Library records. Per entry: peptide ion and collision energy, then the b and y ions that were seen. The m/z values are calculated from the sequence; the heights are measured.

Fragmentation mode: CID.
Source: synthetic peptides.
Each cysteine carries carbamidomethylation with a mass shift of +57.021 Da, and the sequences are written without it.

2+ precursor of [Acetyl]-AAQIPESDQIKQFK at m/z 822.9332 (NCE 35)
294.181	3	y2
313.151	21	b3
422.240	4	y3
426.235	11	b4
497.272	1	y8++
550.335	7	y4
610.320	32	y10++
612.317	1	b11++
652.330	2	b6
663.419	2	y5
666.862	12	y11++
730.891	3	y12++
749.880	2	b13++
766.409	14	y13++
791.477	15	y6
906.504	3	y7
993.536	7	y8
1095.532	5	b10
1122.579	2	y9
1219.632	100	y10
1332.716	6	y11
1351.685	3	b12
1498.754	2	b13

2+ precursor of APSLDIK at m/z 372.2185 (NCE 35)
147.113	3	y1
169.097	22	b2
256.129	2	b3
260.197	99	y2
288.174	3	y5++
336.700	100	y6++
484.240	91	b5
488.308	3	y4
575.340	52	y5
597.324	2	b6
672.393	8	y6

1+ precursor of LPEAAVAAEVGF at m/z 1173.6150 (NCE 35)
581.329	2	b6
593.293	1	y6
652.366	5	b7
723.404	8	b8
763.398	1	y8
834.436	7	y9
852.446	35	b9
951.515	100	b10
1008.536	41	b11

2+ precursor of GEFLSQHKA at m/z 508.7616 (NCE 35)
187.071	12	b2
218.150	11	y2
285.653	2	y5++
334.140	37	b3
342.195	4	y6++
355.209	14	y3
400.190	1	b7++
415.730	100	y7++
447.224	10	b4
464.238	16	b8++
480.251	4	y8++
483.267	7	y4
534.256	3	b5
570.299	61	y5
662.314	2	b6
683.383	32	y6
799.373	18	b7
830.452	19	y7

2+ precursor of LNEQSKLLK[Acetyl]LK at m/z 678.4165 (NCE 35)
228.134	11	b2
260.197	18	y2
357.177	12	b3
407.227	2	b7++
430.302	47	y3
436.302	4	y7++
463.769	4	b8++
485.235	7	b4
500.332	38	y8++
543.386	43	y4
548.822	16	b9++
564.853	46	y9++
572.267	17	b5
605.364	10	b10++
621.874	100	y10++
656.471	61	y5
700.362	9	b6
784.565	29	y6
813.446	20	b7
871.598	57	y7
926.531	28	b8
999.656	28	y8
1096.636	47	b9
1128.699	22	y9
1209.720	48	b10

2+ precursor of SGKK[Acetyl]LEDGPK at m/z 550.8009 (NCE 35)
244.166	5	y2
273.156	10	b3
301.187	94	y3
343.198	1	b6++
400.711	2	b7++
414.727	3	y7++
416.214	30	y4
429.222	2	b8++
443.261	35	b4
477.748	3	b9++
478.774	62	y8++
507.285	22	y9++
545.257	17	y5
556.345	8	b5
658.341	59	y6
685.388	24	b6
800.415	100	b7
828.446	70	y7
857.436	6	b8
954.489	6	b9
956.541	2	y8

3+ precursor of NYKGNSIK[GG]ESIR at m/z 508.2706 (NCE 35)
175.119	9	y1
252.642	1	y4++
278.114	7	b2
288.203	6	y2
289.140	1	b5++
332.656	4	b6++
373.711	100	y5++
375.235	57	y3
389.198	8	b7++
406.208	2	b3
430.253	17	y6++
463.230	3	b4
473.769	23	y7++
504.278	15	y4
530.791	2	y8++
559.302	17	y9++
574.788	9	b9++
577.273	10	b5
618.304	4	b10++
623.349	41	y10++
664.305	31	b6
674.846	8	b11++
704.881	23	y11++
746.416	84	y5
777.389	28	b7
859.500	2	y6

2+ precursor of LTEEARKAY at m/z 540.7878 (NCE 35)
182.081	9	y1
215.139	15	b2
253.118	9	y2
344.182	3	b3
369.201	6	y6++
381.213	6	y3
414.732	6	b7++
433.722	45	y7++
450.251	100	b8++
473.224	4	b4
484.246	91	y8++
608.352	27	y5
700.362	8	b6
737.394	32	y6
828.457	22	b7
866.437	51	y7
899.495	4	b8
967.484	7	y8

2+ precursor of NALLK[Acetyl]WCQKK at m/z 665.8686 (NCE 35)
275.208	5	y2
299.171	46	b3
403.266	5	y3
412.255	11	b4
460.245	10	y6++
516.787	28	y7++
563.297	31	y4
573.329	92	y8++
582.361	13	b5
592.816	1	b9++
608.847	26	y9++
749.376	88	y5
768.440	9	b6
919.482	100	y6
928.471	4	b7
1032.566	79	y7
1056.530	6	b8
1145.650	20	y8
1184.625	9	b9

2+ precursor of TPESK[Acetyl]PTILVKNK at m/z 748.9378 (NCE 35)
261.156	8	y2
328.150	6	b3
389.251	12	y3
415.182	4	b4
456.797	2	y8++
488.319	10	y4
505.282	2	b9++
541.850	2	y9++
585.288	24	b5
601.403	16	y5
618.864	5	b11++
649.888	18	y11++
675.885	7	b12++
682.341	3	b6
698.414	23	y12++
714.487	4	y6
783.388	2	b7
815.535	3	y7
896.472	7	b8
912.588	100	y8
1009.556	7	b9
1082.693	11	y9
1108.625	18	b10
1169.725	19	y10
1236.720	7	b11
1298.768	6	y11
1350.763	4	b12

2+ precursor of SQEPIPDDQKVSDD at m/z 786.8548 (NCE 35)
336.104	2	y3
345.140	16	b3
435.172	2	y4
442.193	4	b4
509.720	9	y9++
555.277	38	b5
563.267	7	y5
566.262	4	y10++
614.788	10	y11++
619.307	6	b11++
652.330	2	b6
662.823	10	b12++
679.310	11	y12++
691.326	14	y6
720.336	21	b13++
743.339	11	y13++
767.357	3	b7
806.353	5	y7
882.384	11	b8
921.380	4	y8
1010.443	3	b9
1018.432	100	y9
1131.516	2	y10
1138.537	3	b10
1228.569	39	y11
1237.606	12	b11
1357.612	6	y12

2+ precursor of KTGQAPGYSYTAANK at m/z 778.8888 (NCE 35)
261.156	4	y2
287.171	3	b3
332.193	5	y3
403.230	4	y4
415.230	2	b4
486.267	21	b5
487.733	5	y9++
504.278	6	y5
536.259	3	y10++
571.777	2	y11++
583.320	1	b6
640.341	3	b7
648.815	1	b13++
667.341	5	y6
705.836	3	b14++
714.841	9	y14++
754.373	12	y7
803.405	7	b8
890.437	4	b9
917.436	3	y8
974.458	5	y9
1053.500	12	b10
1071.510	100	y10
1142.548	20	y11
1154.548	6	b11
1225.585	9	b12
1296.622	16	b13
1327.628	12	y13
1410.665	7	b14
1428.675	11	y14

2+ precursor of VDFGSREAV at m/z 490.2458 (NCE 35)
189.123	4	y2
215.103	37	b2
318.166	2	y3
362.171	14	b3
383.198	100	y7++
396.188	4	b7++
419.193	6	b4
431.706	74	b8++
440.712	4	y8++
474.267	7	y4
506.225	2	b5
561.299	19	y5
618.321	56	y6
662.326	6	b6
765.389	93	y7
791.368	11	b7
862.405	31	b8
880.416	13	y8

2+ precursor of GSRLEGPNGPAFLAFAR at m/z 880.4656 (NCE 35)
301.162	8	b3
393.224	4	y3
406.206	2	b8++
414.246	7	b4
446.756	2	y8++
464.262	7	y4
483.244	1	b10++
518.762	2	b11++
543.289	48	b5
577.346	8	y5
580.814	2	y11++
592.296	2	b12++
600.310	7	b6
609.325	5	y12++
648.838	4	b13++
673.846	2	y13++
684.357	4	b14++
697.363	5	b7
724.414	9	y6
730.388	2	y14++
757.891	4	b15++
793.410	5	b16++
795.451	11	y7
808.439	13	y15++
811.406	12	b8
851.955	22	y16++
868.427	13	b9
892.504	14	y8
949.525	18	y9
1036.517	9	b11
1063.568	6	y10
1160.621	22	y11
1183.585	11	b12
1217.643	100	y12
1296.670	8	b13
1346.685	14	y13
1367.707	9	b14
1459.769	14	y14
1514.775	5	b15
1585.812	16	b16